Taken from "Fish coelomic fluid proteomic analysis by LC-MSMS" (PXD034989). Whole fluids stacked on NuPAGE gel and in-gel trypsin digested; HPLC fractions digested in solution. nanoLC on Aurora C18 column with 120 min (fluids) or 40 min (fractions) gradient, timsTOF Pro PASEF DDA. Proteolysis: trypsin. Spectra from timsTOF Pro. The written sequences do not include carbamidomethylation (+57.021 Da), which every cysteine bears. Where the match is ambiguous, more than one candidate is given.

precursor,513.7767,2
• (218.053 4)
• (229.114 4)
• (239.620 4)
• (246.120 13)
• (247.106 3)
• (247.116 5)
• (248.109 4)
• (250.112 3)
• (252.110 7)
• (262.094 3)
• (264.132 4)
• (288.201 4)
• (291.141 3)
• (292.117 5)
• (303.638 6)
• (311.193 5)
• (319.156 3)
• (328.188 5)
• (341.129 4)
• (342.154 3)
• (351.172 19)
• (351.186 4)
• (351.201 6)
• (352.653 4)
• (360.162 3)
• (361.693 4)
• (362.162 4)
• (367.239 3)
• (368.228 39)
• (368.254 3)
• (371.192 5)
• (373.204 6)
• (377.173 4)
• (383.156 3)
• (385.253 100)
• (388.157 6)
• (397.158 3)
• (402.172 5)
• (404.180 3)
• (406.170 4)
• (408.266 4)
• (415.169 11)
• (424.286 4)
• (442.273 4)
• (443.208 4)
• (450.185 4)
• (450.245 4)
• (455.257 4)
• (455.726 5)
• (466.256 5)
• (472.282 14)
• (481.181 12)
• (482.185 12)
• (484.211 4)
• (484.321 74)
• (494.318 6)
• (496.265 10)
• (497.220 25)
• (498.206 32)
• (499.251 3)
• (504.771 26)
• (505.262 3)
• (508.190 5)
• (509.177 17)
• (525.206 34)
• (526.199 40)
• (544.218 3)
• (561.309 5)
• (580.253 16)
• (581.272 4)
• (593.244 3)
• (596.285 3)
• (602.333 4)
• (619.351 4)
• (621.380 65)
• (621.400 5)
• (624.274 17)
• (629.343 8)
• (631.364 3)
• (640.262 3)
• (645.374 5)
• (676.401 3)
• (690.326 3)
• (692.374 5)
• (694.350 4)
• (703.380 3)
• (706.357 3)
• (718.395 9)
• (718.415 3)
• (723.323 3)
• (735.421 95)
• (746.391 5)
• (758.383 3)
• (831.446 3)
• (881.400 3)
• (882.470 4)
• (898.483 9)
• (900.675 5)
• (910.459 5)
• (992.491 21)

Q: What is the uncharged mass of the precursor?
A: That works out to 1025.539 Da: (m/z − 1.00728) × 2.

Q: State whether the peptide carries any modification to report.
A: No, there is none to report.

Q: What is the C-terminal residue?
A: The residue is arginine (R).

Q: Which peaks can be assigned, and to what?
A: 385.253 y3, 735.421 y6, 484.321 y4, 621.380 y5, 526.199 b4-NH3, 368.228 y3-NH3, 504.771 p-H2O²⁺, 415.169 int YNH, 898.483 y7, 718.395 y6-NH3, 252.110 int NH, 388.157 b3-H2O, 311.193 y5²⁺, 406.170 b3, 288.201 y2, 264.132 a2, 505.262 p-NH3²⁺

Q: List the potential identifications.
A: QYNHVPLR (high, 99%)

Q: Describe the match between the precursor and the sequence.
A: From the calculated m/z, 513.7776, an error of -1.8 ppm follows.

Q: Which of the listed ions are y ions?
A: y2, y3, y4, y5, y6 and y7.

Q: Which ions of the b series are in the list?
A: b3.

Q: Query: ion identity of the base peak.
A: The ion observed at m/z 385.253 is y3. It represents the last 3 residues (PLR), charge 1+.